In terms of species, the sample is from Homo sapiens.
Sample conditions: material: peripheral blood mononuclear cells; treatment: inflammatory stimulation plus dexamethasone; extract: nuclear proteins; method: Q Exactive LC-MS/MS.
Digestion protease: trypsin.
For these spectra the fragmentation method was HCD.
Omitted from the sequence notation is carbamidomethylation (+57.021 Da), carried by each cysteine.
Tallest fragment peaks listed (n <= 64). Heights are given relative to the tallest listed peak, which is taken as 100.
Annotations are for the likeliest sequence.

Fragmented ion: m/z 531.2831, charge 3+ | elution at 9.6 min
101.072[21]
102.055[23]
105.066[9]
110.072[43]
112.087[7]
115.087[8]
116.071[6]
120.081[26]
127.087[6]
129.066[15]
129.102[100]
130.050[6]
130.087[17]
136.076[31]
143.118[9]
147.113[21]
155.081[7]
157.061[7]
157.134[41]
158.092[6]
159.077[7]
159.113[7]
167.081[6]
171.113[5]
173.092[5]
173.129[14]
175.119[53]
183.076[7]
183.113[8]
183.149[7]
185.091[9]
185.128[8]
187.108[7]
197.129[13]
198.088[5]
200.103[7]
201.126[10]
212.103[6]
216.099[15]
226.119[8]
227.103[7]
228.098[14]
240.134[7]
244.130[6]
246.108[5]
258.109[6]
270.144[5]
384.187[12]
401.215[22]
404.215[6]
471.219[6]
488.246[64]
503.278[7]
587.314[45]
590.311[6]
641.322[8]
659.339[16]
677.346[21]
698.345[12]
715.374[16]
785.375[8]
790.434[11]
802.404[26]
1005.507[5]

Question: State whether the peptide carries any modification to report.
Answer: No modification to report.

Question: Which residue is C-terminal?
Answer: Arginine (R)

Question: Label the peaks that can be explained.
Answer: 175.119: y1 +R; 401.215: y3 +PE; 488.246: y4 +S; 587.314: y5 +V; 715.374: y6 +Q; 802.404: y7 +S; 404.215: b4; 503.278: b5 +V; 590.311: b6 +S; 677.346: b7 +S; 790.434: b8 +I; 1005.507: b10 +SQ; 158.092: y1-17; 384.187: y3-17; 471.219: y4-17; 698.345: y6-17; 785.375: y7-17; 659.339: b7-18; 101.072: imm Q; 102.055: imm E; 112.087: imm R-17

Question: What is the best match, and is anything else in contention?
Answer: {"KTSSVSSISQVSPER": "confident, 99%"}

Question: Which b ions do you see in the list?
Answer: b4, b5, b6, b7, b8 and b10.

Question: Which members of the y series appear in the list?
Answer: y1, y3, y4, y5, y6 and y7.